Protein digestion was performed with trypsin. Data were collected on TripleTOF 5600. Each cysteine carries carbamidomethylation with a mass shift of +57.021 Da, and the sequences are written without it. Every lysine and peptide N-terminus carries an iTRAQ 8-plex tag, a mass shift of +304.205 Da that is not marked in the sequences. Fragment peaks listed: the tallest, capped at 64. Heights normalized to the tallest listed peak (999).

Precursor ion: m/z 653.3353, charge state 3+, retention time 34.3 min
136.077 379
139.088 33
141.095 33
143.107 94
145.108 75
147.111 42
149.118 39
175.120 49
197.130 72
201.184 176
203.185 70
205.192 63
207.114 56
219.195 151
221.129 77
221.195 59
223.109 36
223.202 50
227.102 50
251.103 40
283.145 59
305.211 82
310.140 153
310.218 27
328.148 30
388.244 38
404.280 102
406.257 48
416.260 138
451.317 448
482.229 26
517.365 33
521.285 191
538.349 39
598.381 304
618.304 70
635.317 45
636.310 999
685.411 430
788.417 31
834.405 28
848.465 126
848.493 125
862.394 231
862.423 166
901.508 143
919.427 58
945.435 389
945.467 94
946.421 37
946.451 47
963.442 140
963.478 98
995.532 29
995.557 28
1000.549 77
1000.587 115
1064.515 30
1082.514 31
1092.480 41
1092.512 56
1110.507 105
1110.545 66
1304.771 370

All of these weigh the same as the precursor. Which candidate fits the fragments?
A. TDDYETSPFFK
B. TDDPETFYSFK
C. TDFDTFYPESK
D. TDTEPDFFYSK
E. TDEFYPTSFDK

Answer: B
b and y ions matched to peaks: 5 for A, 11 for B, 4 for C, 8 for D and 4 for E.

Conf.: high, 99%
Peaks accounted for: 136.077 (Y immonium), 227.102 (internal PE), 251.103 (internal YS), 305.211 (whole tag), 310.140 (internal PET-H2O), 328.148 (internal PET), 406.257 (b1), 451.317 (y1), 521.285 (b2), 598.381 (y2), 618.304 (b3-H2O), 636.310 (b3), 685.411 (y3), 834.405 (a5), 848.493 (y4), 862.423 (b5), 945.435 (b6-H2O), 963.442 (b6), 995.557 (y5), 1092.512 (b7-H2O), 1110.507 (b7)